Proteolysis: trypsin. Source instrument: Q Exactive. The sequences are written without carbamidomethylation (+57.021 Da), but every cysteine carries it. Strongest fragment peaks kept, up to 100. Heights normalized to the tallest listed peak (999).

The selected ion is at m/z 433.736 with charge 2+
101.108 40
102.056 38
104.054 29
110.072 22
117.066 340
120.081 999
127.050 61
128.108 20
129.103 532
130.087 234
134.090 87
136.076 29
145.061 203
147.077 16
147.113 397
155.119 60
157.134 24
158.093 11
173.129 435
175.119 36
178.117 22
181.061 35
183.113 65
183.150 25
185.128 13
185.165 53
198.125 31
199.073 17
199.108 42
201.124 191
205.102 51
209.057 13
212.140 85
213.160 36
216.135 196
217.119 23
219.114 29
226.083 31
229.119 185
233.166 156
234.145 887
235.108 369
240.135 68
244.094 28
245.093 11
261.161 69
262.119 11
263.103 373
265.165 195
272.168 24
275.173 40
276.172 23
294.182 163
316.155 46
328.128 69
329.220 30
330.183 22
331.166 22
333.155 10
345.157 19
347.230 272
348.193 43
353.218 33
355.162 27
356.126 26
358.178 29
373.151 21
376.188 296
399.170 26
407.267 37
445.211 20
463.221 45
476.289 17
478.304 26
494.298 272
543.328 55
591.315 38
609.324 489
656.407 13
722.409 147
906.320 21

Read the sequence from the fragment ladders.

The precursor at m/z 433.736, charge 2+, has a neutral mass of 865.457 Da.

Starting from water plus a proton (19.018), the y series reads from the C-terminus:
y1 147.113: +128.095 = K
y2 234.145: +87.032 = S
y3 347.230: +113.085 = L/I
y4 494.298: +147.068 = F
y5 609.324: +115.026 = D
y6 722.409: +113.085 = L/I
What is left from the last y ion to MH+: 144.06 = possibly G + S

Reading, N- to C-terminus: <144.06>LDFLSK (unresolved stretches are given as masses). L stands for leucine or isoleucine, which have the same mass.

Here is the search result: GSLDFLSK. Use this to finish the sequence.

144.06 = GS (calculated 144.053)
The peptide's calculated mass is 865.455 Da.

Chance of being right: 99%
Fragment matches:
101.11: K immonium
117.07: a2
120.08: F immonium
127.05: b2-H2O
129.10: y1-H2O
130.09: y1-NH3
145.06: b2
147.11: y1
173.13: int SL-CO
183.11: int SL-H2O
201.12: int SL
216.14: y2-H2O
217.12: y2-NH3
229.12: int LD
233.17: int FL-CO
234.15: y2
235.11: int DF-CO
240.14: b3-H2O
261.16: int FL
263.10: int DF
329.22: y3-H2O
330.18: int FLS-H2O
347.23: y3
348.19: int FLS
355.16: b4-H2O
376.19: int LDF
463.22: int SLDF
476.29: y4-H2O
494.30: y4
591.32: y5-H2O
609.32: y5
722.41: y6